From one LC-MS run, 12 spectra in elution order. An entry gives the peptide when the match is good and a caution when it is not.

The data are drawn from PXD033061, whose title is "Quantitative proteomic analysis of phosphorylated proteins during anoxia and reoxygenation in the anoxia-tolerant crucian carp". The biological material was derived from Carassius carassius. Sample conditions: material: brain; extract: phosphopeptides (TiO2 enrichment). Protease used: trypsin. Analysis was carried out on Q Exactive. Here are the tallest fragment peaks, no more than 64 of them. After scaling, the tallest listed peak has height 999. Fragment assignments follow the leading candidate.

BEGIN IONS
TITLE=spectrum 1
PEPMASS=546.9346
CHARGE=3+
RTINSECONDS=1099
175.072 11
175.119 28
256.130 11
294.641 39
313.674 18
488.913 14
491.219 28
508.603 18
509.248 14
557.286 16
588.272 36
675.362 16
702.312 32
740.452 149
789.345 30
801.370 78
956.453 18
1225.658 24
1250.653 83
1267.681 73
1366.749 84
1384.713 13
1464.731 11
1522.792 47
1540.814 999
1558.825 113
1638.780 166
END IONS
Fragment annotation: 175.119: y1 +R; 740.452: y6; 1464.731: y12; 488.913: y12^3; 175.072: b2 +SS; 1267.681: y11-H3PO4; 1366.749: y12-H3PO4; 256.130: b3-H2O; 801.370: b8-H3PO4; 1638.780: p
Interpretation: SSVGMRNS[+79.9663]PQALRR (90%)

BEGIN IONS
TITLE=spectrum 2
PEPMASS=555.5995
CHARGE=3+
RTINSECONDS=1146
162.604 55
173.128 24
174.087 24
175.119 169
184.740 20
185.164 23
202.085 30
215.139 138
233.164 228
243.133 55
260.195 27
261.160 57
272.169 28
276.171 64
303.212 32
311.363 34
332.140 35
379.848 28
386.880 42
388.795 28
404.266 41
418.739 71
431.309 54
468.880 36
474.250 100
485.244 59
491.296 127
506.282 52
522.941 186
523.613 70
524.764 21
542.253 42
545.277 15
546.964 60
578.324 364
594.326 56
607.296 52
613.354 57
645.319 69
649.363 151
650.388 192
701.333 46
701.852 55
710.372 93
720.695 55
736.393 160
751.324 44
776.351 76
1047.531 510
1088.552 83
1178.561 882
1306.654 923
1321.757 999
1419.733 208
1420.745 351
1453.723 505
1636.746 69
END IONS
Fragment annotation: 175.119: y1 +R; 303.212: y2 +K; 404.266: y3 +T; 491.296: y4 +S; 578.324: y5 +S; 649.363: y6 +A; 736.393: y7 +S; 468.880: y13^3; 776.351: y14^2 +F; 261.160: b2 +IF; 1178.561: y12-H3PO4; 1306.654: y13-H3PO4; 1453.723: y14-H3PO4; 233.164: a2; 522.941: p-H3PO4^3; 276.171: int FK
Interpretation: IFKMGGS[+79.9663]QSASSTKR (98%)

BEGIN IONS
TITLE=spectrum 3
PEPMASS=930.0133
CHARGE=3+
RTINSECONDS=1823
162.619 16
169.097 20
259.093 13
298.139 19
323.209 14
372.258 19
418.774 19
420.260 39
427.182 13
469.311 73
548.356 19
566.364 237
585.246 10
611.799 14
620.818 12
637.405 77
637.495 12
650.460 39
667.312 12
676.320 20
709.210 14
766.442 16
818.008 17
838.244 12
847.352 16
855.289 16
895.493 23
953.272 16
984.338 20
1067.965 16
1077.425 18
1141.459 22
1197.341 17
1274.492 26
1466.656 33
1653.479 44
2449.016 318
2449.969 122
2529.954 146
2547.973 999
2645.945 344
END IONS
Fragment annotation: 372.258: y3 +PKK; 469.311: y4 +P; 566.364: y5 +P; 637.405: y6 +A; 766.442: y7 +E; 895.493: y8 +E; 847.352: y14^2; 2645.945: y22; 611.799: y11-H3PO4^2; 676.320: y12-H3PO4^2; 1466.656: y13-H3PO4; 2547.973: y22-H3PO4; 1274.492: y22-H3PO4^2; 169.097: int AP; 259.093: int EE; 298.139: int PAE; 323.209: int PPK; 420.260: int PPPK; 427.182: int PAEE; 709.210: int PAEES[+79.9663]D
Interpretation: AAPAEES[+79.9663]DEDEDES[+79.9663]EEEEAPPPKK (90%)

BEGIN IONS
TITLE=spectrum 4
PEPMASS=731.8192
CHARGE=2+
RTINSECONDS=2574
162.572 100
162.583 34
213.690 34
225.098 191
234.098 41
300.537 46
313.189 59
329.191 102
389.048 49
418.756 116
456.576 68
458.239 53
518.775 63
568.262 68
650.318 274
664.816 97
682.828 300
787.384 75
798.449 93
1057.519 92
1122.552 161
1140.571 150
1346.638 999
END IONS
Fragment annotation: 329.191: y3 +GPR; 458.239: y4 +E; 798.449: y7 +NLL; 225.098: b2 +HS; 1140.571: y11-H3PO4; 682.828: p-H3PO4^2
Interpretation: HSSS[+79.9663]ADNLLEGPR (45%) / HSS[+79.9663]SADNLLEGPR (45%)
Same sequence; the site is what is uncertain.

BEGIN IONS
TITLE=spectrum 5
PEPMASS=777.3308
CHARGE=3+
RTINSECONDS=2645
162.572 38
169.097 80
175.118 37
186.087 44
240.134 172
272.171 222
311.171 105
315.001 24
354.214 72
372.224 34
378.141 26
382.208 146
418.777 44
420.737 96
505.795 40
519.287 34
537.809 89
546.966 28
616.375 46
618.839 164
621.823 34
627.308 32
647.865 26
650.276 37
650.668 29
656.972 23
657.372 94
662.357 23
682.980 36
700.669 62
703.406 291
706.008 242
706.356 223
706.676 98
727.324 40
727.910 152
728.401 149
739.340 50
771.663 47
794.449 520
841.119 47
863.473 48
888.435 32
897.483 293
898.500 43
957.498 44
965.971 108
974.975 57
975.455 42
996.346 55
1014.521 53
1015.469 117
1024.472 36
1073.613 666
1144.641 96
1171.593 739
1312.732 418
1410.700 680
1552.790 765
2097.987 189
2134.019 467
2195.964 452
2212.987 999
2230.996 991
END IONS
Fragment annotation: 175.118: y1 +R; 616.375: y5; 703.406: y6 +S; 420.737: y7^2 +H; 897.483: y8 +G; 505.795: y9^2 +L; 618.839: y11^2 +PE; 662.357: y12^2 +S; 888.435: y15^2 +S[+79.9663]ER; 186.087: b2 +AN; 996.346: b9-H3PO4; 771.663: p-NH3^3
Interpretation: ANS[+79.9663]SDS[+79.9663]ERSPELGHSTQVLR (20%) / ANSS[+79.9663]DS[+79.9663]ERSPELGHSTQVLR (20%) / ANS[+79.9663]S[+79.9663]DSERSPELGHSTQVLR (20%) / ANSS[+79.9663]DSERS[+79.9663]PELGHSTQVLR (15%) / other (25%)
Same sequence; the site is what is uncertain.

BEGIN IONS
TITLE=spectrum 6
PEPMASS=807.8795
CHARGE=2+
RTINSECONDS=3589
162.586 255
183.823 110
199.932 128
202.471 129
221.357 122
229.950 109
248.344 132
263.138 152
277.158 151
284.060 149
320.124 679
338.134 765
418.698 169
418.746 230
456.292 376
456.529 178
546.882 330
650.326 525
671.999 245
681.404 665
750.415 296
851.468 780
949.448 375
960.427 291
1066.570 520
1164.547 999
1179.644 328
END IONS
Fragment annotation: 456.292: y4; 681.404: y6 +PQ; 949.448: y8 +TS[+79.9663]; 1164.547: y10 +SQ; 338.134: b3 +SSY; 851.468: y8-H3PO4; 1066.570: y10-H3PO4; 1179.644: y11-H3PO4; 320.124: b3-H2O
Interpretation: SSYISQTS[+79.9663]PQPAIR (90%)

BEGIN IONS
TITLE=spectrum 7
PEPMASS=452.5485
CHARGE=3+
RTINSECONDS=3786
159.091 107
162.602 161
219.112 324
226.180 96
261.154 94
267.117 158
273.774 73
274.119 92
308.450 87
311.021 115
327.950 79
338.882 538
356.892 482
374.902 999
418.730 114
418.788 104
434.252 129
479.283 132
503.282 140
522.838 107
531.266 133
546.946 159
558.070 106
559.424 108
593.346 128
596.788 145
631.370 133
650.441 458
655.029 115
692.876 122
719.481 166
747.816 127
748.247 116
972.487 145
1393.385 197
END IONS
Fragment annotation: 261.154: y2 +NK; 503.282: y4 +LE; 631.370: y5 +K; 531.266: y8^2 +DWE; 596.788: y9^2 +M; 267.117: a2; 159.091: immonium W
Interpretation: YMDWEKLENK (90%)

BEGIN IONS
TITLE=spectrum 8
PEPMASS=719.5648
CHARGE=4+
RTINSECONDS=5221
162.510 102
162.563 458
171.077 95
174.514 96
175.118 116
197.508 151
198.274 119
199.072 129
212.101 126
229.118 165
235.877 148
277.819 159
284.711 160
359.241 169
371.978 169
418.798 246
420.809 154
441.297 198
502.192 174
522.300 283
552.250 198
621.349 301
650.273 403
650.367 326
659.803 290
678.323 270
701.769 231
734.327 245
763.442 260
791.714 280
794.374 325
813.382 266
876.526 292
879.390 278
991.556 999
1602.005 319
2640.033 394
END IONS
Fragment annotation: 175.118: y1 +R; 359.241: y3 +IA; 522.300: y4 +Y; 650.367: y5 +Q; 763.442: y6 +I; 876.526: y7 +L; 991.556: y8 +D; 621.349: y10^2 +HI; 212.101: b3-H3PO4
Interpretation: AAS[+79.9663]ESM[+15.9949]DQEEHDAHHIDLIQYIAR (60%) / AASES[+79.9663]M[+15.9949]DQEEHDAHHIDLIQYIAR (25%)
Same sequence; the site is what is uncertain.

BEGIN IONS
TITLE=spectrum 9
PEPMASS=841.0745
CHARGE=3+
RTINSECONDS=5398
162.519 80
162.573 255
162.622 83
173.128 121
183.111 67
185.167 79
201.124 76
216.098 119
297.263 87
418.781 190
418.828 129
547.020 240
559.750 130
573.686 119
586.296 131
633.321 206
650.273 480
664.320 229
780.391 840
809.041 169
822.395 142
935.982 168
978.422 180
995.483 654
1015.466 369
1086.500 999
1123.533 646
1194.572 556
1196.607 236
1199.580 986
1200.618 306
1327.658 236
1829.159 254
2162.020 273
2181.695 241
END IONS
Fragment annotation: 633.321: y6; 780.391: y7 +F; 995.483: y9 +SQ; 1123.533: y11 +GA; 1194.572: y12 +A; 201.124: b2 +LS; 1015.466: b9; 1086.500: b10 +A; 1199.580: b11 +L; 1327.658: b12 +Q; 664.320: b12^2; 183.111: b2-H2O; 173.128: a2; 216.098: int SQ
Interpretation: LSELDDRADALQAGASQFETNAAK (90%)

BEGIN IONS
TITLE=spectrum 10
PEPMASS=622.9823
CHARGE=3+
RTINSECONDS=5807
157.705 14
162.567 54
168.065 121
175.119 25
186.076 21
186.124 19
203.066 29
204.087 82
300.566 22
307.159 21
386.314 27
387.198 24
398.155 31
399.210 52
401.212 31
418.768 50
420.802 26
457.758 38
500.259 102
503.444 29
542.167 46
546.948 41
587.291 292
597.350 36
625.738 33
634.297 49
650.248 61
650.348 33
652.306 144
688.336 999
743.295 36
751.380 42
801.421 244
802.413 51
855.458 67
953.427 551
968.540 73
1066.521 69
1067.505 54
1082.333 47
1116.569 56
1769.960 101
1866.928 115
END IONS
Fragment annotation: 175.119: y1 +R; 399.210: y3 +HS; 500.259: y4 +T; 587.291: y5 +S; 688.336: y6 +T; 801.421: y7 +L; 401.212: y7^2; 457.758: y8^2 +L; 1116.569: y10 +SD; 186.124: b2 +KG; 652.306: b6; 751.380: b7 +V; 953.427: b9 +SD; 1066.521: b10 +L; 634.297: b6-H2O; 855.458: b9-H3PO4; 968.540: b10-H3PO4; 1866.928: p; 203.066: int SD
Interpretation: KGS[+79.9663]LSVVSDLLTSTHSR (80%) / KGSLS[+79.9663]VVSDLLTSTHSR (20%)
Same sequence; the site is what is uncertain.

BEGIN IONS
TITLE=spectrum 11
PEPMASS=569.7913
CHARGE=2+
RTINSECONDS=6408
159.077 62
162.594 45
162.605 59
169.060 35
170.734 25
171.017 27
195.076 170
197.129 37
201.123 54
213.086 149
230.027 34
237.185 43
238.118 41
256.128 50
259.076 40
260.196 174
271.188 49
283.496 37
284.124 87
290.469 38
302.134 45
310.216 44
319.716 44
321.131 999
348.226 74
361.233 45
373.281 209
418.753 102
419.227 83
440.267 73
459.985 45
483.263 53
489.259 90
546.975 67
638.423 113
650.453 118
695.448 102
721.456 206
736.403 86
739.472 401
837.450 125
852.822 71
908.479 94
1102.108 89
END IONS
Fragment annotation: 260.196: y2 +LK; 373.281: y3 +L; 736.403: y6 +S[+79.9663]PV; 837.450: y7 +T; 419.227: y7^2; 908.479: y8 +A; 302.134: b3 +[+42.0106]-TSA; 638.423: y6-H3PO4; 319.716: y6-H3PO4^2; 739.472: y7-H3PO4; 489.259: y9-H2O^2; 213.086: b2-H2O; 284.124: b3-H2O
Interpretation: [+42.0106]-TSATS[+79.9663]PVLLK (99%)

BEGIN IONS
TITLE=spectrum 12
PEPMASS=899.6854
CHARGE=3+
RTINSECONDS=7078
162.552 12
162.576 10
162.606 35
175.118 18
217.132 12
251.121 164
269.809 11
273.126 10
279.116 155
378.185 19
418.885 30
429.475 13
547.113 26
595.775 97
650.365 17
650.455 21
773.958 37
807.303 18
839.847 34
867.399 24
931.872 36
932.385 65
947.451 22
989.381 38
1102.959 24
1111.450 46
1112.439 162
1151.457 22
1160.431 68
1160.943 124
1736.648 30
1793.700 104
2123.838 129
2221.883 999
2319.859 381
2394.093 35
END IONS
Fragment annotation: 175.118: y1 +R; 595.775: y9^2; 839.847: y13^2; 1793.700: y14 +D; 2319.859: y18; 1160.431: y18^2; 773.958: y18^3; 279.116: b2 +MF; 378.185: b3 +V; 931.872: y15-H3PO4^2; 989.381: y16-H3PO4^2; 2221.883: y18-H3PO4; 1111.450: y18-H3PO4^2; 251.121: a2; 1160.943: y18^2+i
Interpretation: MFVPFDS[+79.9663]DEEDDSRWEEEQAR (90%)